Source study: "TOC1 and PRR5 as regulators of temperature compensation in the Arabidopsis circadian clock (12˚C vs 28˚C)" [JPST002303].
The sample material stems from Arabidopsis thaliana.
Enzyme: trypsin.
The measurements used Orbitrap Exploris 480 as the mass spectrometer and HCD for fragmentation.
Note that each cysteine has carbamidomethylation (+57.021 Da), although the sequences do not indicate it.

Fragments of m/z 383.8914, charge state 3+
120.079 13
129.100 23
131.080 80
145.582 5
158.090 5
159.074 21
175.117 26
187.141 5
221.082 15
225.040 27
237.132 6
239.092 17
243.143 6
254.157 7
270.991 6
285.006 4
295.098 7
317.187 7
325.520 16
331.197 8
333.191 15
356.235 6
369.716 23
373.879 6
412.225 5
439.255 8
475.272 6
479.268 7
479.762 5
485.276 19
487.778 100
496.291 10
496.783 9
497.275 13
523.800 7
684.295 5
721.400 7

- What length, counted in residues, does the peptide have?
  It contains 11 residues.

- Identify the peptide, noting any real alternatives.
  SAPRPRPAAAR
Probability correct: 0.99

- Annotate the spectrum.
  131.080 → a2
158.090 → y1-NH3
159.074 → b2
175.117 → y1
243.143 → y5^2
254.157 → int(PR)
317.187 → y3
331.197 → y9^3
333.191 → b6^2
369.716 → y7^2
412.225 → b4
439.255 → y8-NH3^2
479.268 → b10-H2O^2
479.762 → b10-NH3^2
485.276 → y5
487.778 → y9-NH3^2
496.291 → y9^2
721.400 → y7-NH3